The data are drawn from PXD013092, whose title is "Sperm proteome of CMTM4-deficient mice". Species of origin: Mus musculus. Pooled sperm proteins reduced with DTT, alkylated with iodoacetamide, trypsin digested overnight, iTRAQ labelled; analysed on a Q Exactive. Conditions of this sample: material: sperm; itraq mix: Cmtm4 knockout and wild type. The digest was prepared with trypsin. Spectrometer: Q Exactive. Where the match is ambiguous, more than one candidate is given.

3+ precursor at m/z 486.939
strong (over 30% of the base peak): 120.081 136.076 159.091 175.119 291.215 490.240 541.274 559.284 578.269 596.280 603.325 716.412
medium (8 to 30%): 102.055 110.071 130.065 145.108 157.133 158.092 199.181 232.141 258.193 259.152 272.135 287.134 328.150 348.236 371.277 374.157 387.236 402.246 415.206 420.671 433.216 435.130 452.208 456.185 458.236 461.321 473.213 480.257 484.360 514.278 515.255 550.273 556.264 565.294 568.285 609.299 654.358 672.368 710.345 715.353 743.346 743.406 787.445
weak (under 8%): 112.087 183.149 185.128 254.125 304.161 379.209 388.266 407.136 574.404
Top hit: (itraq4)-SPETIALIWER
Assignment confidence: 0.99
Close rivals: -
Mods: an iTRAQ 4-plex tag on the N-terminus
Elemental formula: C64[13C]3H107N16[15N]O19
Calculated mass: 1457.8000 Da
Intensity explained: 43%
Backbone bonds with an ion: 9 of 10
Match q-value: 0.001
From protein: Acetyl-coenzyme A synthetase 2-like, mitochondrial (Acss1, Q99NB1)
Protein positions: 115-125
Species: Mus musculus
Order not shown by the fragments: P2-E3
Identified fragments: 175.119 y1; 490.240 y3; 603.325 y4; 541.274 b4-H2O; 559.284 b4; 159.091 imm W; 716.412 y5; 787.445 y6; 145.108 whole tag; 458.236 b3; 743.406 b6; 232.141 b1; 102.055 imm E; 672.368 b5; 654.358 b5-H2O; 473.213 y3-NH3; 158.092 y1-NH3; 287.134 y2-NH3; 328.150 int PET; 304.161 y2; 112.087 imm R-NH3